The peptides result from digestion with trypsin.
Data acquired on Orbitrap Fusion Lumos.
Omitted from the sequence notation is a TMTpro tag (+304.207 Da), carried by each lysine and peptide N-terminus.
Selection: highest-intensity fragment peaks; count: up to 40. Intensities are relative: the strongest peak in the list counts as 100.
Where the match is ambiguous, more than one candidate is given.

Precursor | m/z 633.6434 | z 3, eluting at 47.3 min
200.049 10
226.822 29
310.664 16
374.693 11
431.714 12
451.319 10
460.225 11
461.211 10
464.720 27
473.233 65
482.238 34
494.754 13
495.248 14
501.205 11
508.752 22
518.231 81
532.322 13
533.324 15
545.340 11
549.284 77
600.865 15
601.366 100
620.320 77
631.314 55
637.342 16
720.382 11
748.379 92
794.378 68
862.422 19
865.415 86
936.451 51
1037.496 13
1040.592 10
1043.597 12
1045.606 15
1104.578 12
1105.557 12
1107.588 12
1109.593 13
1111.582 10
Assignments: 748.379 = b4, 865.415 = y8, 518.231 = y5, 620.320 = b3, 549.284 = b2, 794.378 = y7, 631.314 = y6, 936.451 = y9, 862.422 = b5, 1037.496 = y10, 720.382 = a4, 501.205 = y5-NH3, 461.211 = y4
Interpretation: T[Formyl]DAQNTAAYIGNGDR
Match probability: 90%
Alternative assignments: -
Calculated mass: 1897.9091 Da | Explained intensity: 55% | Bonds covered: 10 of 14 | Observed mass: 1897.908 Da | Residues whose order the peaks leave open: T1-D2, N12-R15